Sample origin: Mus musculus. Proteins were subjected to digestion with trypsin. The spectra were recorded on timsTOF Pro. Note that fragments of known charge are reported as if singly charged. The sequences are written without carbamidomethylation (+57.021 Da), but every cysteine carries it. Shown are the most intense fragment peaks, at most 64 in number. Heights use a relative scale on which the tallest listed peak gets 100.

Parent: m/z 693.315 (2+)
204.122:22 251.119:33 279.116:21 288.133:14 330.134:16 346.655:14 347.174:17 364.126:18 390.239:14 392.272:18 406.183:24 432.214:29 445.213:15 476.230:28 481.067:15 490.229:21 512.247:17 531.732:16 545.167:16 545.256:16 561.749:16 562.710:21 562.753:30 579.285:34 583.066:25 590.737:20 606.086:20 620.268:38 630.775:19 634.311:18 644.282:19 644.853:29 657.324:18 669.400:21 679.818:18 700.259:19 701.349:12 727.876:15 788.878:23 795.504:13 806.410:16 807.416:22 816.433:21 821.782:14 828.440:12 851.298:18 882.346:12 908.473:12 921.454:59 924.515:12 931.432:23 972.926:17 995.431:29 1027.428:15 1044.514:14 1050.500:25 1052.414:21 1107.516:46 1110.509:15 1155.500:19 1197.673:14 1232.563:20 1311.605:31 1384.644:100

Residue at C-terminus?
The residue is arginine (R).

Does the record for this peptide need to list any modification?
None.

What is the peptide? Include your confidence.
FMGEDLNFQER, confident

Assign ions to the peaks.
921.454 [y7+] | 1107.516 [y9+] | 579.285 [y4+] | 251.119 [a2+] | 432.214 [y3+] | 1050.500 [y8+] | 279.116 [b2+] | 490.229 [DLNF internal] | 347.174 [y5++] | 545.256 [y9-H2O++] | 806.410 [y6+]

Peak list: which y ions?
y3, y4, y5, y6, y7, y8 and y9.

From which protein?
RIB43A-like with coiled-coils protein 2 (Ribc2, Q9D4Q1), residues 141 to 151.

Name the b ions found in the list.
b2.

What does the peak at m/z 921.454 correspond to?
Identity of m/z 921.454: y7+ - the last 7 residues (DLNFQER), charge 1+.